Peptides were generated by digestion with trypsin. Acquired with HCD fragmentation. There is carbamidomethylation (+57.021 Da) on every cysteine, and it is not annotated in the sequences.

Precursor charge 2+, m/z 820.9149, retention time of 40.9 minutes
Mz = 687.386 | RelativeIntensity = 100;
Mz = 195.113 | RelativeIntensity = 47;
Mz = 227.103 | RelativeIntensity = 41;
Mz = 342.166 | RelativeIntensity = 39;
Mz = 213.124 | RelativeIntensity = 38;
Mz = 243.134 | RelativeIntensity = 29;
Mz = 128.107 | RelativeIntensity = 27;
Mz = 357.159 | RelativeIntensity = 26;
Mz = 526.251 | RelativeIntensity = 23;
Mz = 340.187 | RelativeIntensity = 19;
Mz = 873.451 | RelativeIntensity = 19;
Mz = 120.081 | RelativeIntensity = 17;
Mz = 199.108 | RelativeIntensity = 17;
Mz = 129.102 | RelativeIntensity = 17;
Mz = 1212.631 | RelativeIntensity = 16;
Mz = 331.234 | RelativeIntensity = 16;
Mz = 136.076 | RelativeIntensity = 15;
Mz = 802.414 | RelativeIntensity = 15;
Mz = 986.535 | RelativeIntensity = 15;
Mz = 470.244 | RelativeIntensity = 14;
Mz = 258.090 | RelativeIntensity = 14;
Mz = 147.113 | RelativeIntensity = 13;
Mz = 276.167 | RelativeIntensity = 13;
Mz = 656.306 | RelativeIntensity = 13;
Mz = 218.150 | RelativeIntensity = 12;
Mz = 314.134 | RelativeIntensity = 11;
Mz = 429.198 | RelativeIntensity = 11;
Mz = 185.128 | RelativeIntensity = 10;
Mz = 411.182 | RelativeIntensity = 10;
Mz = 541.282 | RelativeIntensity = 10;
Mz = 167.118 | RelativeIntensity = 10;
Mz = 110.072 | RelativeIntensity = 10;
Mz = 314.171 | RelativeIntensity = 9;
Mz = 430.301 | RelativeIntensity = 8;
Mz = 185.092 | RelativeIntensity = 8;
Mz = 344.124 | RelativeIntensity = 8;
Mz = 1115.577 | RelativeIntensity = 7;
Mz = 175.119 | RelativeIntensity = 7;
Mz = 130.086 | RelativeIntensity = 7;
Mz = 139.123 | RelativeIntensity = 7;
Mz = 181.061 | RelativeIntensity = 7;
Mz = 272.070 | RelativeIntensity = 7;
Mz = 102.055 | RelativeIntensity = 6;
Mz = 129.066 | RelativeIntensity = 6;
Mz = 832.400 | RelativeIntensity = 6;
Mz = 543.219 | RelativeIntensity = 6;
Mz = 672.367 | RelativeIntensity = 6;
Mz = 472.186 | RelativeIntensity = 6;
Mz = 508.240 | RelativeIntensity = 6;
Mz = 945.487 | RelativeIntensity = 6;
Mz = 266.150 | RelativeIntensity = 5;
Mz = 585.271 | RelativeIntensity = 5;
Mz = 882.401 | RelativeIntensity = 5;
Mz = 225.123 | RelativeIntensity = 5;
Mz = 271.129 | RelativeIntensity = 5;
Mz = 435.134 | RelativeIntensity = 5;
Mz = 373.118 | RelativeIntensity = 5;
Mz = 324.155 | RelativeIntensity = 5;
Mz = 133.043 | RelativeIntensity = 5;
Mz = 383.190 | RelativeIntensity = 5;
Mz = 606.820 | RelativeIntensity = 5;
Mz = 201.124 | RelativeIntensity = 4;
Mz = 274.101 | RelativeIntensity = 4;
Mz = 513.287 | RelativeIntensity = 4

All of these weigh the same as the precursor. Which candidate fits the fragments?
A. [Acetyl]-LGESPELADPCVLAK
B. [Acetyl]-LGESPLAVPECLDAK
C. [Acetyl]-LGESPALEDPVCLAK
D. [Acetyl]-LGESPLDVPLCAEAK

A fits best. Matched b and y ion counts: 15 for A, 10 for B, 12 for C and 9 for D.

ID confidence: 0.99
What each peak is: y1 147.113; y2 218.150; y3 331.234; y4 430.301; y6 687.386; y7 802.414; y8 873.451; y9 986.535; y10 1115.577; y11 1212.631; y11^2+ 606.820; b2 213.124; b3 342.166; b4 429.198; b5 526.251; y1-18 129.102; y1-17 130.086; y2-17 201.124; b2-18 195.113; b3-18 324.155; b5-18 508.240; a1 128.107; a2 185.128; a3 314.171; int SP 185.092; int PE-28 199.108; int EL-18 225.123; int PE 227.103; int EL 243.134; int PC 258.090; int GES 274.101; int ESP 314.134; int PEL 340.187; int PCV 357.159; int DPC 373.118; int PCVL 470.244; int DPCV 472.186; int PCVLA 541.282; imm. E 102.055; imm. C(cam) 133.043